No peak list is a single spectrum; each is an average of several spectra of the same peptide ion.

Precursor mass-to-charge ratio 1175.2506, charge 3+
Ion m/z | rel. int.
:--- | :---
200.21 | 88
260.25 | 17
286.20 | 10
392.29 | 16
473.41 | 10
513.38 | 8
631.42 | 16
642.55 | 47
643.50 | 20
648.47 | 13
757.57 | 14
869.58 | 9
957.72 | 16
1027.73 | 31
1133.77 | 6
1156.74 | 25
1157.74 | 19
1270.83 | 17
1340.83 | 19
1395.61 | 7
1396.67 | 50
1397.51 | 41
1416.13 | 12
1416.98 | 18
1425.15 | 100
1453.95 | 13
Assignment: NLYGDIGPDQVC(+57.02)TQEHQDLALEAAQDGIVLLK, probability 0.90
Elemental formula: C152H243N41O53S; Cleavages seen: 10 of 31; Residues the ladder does not order: N1-I6, P8-D9, Q10-D18, A20-L21, A23-Q25, G27-L30, L31-K32
Explained peaks: 200.21 a2, 260.25 y2, 473.41 b9++, 642.55 y6, 643.50 y6 M+1, 648.47 a6, 757.57 y7, 1027.73 y10, 1156.74 y11, 1157.74 y11 M+1, 1340.83 y13, 1396.67 y25++, 1416.13 y26-H2O++ or y26-NH3++, 1425.15 y26++, 1453.95 y14

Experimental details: Organism: Zea mays. Dissociation method: HCD. Fragment masses are of low resolution, good to about 0.5 m/z.